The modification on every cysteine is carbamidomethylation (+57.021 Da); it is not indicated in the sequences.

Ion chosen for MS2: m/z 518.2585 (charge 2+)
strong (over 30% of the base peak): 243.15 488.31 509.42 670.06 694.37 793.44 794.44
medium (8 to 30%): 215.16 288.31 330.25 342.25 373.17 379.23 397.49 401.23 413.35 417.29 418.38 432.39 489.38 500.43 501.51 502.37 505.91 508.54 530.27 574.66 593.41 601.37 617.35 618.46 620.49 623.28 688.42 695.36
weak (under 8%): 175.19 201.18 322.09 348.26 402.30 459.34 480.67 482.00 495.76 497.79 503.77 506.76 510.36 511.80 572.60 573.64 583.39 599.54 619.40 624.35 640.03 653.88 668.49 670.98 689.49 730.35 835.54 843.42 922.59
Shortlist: {"IEVADEGFR": 0.99}
Chemical formula: C45H70N12O16
Calculated mass: 1034.5033 Da
Precursor mass error: -0.8 ppm
Bond coverage: 7 of 8
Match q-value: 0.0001
Stretches of unproven order: D5-E6
Ions assigned:
y1 175.19
a2 215.16
b2 243.15
y2 322.09
b3 342.25
y3 379.23
y7 2+ 397.49
b4 413.35
prec-H2O 2+ 509.42
y5 623.28
y5 iso1 624.35
y6 694.37
y6 iso1 695.36
y7 793.44
y7 iso1 794.44
b8-H2O 843.42
y8 922.59

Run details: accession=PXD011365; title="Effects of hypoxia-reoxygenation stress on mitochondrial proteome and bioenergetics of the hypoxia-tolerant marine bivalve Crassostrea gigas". Taxonomy: Magallana gigas. The sample: material: gill mitochondria; extract: phosphoprotein-enriched mitochondrial proteins. Enzyme used for proteolysis: trypsin. Fragment m/z values are accurate only to about 0.5.